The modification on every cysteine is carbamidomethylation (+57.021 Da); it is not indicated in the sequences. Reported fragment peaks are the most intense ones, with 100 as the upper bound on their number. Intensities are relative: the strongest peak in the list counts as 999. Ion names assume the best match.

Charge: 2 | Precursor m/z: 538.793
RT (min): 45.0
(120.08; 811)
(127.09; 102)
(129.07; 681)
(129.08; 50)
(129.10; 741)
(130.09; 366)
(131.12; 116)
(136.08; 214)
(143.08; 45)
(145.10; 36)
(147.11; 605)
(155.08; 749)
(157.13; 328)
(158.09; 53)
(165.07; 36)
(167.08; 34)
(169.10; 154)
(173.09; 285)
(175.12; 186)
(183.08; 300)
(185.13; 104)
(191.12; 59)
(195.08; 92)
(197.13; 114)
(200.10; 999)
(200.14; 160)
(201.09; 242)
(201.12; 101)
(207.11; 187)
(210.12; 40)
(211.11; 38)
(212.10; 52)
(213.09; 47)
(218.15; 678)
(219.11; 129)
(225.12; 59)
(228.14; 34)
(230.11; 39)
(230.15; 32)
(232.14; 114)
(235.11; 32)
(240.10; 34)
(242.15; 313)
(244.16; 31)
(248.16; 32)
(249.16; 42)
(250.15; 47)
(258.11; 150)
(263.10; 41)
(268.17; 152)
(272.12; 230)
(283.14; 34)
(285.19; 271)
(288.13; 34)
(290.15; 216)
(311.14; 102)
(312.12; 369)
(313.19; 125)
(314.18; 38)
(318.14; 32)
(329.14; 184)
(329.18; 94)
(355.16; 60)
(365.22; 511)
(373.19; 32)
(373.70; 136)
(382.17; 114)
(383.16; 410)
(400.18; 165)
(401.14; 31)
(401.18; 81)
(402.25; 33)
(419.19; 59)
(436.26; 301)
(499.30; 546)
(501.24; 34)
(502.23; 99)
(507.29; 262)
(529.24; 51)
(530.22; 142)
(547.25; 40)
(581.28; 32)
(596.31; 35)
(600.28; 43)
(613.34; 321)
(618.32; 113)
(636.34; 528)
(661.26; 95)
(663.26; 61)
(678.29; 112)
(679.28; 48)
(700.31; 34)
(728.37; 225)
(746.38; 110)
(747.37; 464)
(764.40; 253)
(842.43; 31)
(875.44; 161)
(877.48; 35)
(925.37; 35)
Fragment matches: 200.10 is b3; 120.08 is imm. F; 129.10 is y1-H2O; 129.07 is b2; 218.15 is y2; 147.11 is y1; 636.34 is y6; 365.22 is y3; 747.37 is y7-NH3; 130.09 is y1-NH3; 157.13 is int(AL-CO); 242.15 is int(LQ); 436.26 is y4; 183.08 is int(EA-H2O); 173.09 is int(EA-CO); 285.19 is a4; 507.29 is y5; 764.40 is y7; 201.09 is int(EA); 272.12 is int(EAA); 290.15 is int(AAF); 329.14 is int(QEA); 400.18 is int(QEAA); 200.14 is y2-H2O; 258.11 is int(QE); 373.70 is y7-H2O++; 219.11 is int(AF); 313.19 is b4; 618.32 is y6-H2O; 746.38 is y7-H2O; 185.13 is int(AL); 311.14 is int(QEA-H2O); 201.12 is y2-NH3; 191.12 is int(AF-CO); 419.19 is int(EAAF); 143.08 is int(AA); 230.11 is int(QE-CO); 877.48 is y8; 240.10 is int(QE-H2O)
Ranking:
- AGALQEAAFAK (confidence 0.99)
Monoisotopic mass: 1075.5662 Da
Cleavages seen: 9 of 10
Source protein: Uncharacterized protein (TDE_2293, Q73KC5)
Residues: 227-237
Neutral mass: 1075.571 Da

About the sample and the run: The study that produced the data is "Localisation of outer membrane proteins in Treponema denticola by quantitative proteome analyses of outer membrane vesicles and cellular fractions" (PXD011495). Sample: Treponema denticola ATCC 35405. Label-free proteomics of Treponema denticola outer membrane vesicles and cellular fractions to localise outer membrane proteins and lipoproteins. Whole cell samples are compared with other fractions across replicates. Sample details: strain: ATCC 35405. Proteins were digested with trypsin. The peptide ions were fragmented by HCD; the mass spectrometer was Q Exactive.